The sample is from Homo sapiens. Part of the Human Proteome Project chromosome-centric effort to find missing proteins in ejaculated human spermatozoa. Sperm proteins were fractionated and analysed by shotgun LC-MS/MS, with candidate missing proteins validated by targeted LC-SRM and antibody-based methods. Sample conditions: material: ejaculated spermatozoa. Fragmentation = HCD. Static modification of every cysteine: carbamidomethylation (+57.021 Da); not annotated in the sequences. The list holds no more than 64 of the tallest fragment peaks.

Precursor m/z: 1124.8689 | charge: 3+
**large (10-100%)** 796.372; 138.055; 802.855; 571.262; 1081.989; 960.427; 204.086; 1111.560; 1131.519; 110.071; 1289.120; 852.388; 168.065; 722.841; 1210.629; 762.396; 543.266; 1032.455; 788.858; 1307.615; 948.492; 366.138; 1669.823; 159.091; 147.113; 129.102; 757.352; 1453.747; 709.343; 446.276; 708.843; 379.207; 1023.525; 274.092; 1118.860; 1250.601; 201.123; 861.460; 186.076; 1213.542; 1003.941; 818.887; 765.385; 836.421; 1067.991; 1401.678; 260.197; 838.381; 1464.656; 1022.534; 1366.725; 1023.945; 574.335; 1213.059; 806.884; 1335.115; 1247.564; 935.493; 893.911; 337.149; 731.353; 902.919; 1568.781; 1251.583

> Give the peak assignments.
110.071,immonium H
129.102,y1-H2O
147.113,y1
159.091,immonium W
201.123,int(VT)
260.197,y2
337.149,b3
446.276,y3
543.266,a5
571.262,b5
574.335,y4
722.841,b13²⁺
762.396,y6
796.372,b7
802.855,b14²⁺
852.388,b15²⁺
861.460,y7
893.911,b16-H2O²⁺
902.919,b16²⁺
948.492,y8
960.427,b17²⁺
1003.941,b18²⁺
1023.945,b19-NH3²⁺
1032.455,b19²⁺
1081.989,b20²⁺
1111.560,y9
1118.860,precursor-H2O³⁺
1131.519,b21²⁺
1210.629,y10
1213.059,b22²⁺
1247.564,b23-H2O²⁺
1250.601,b11
1289.120,y23²⁺
1307.615,b12
1366.725,y12
1401.678,y25²⁺
1453.747,y13
1568.781,y14
1669.823,y15

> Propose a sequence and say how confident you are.
#1 [Gln->pyro-Glu]-QPQPHPQPPPYGHCVTDSGVVYSVGMQWLK - high, 99%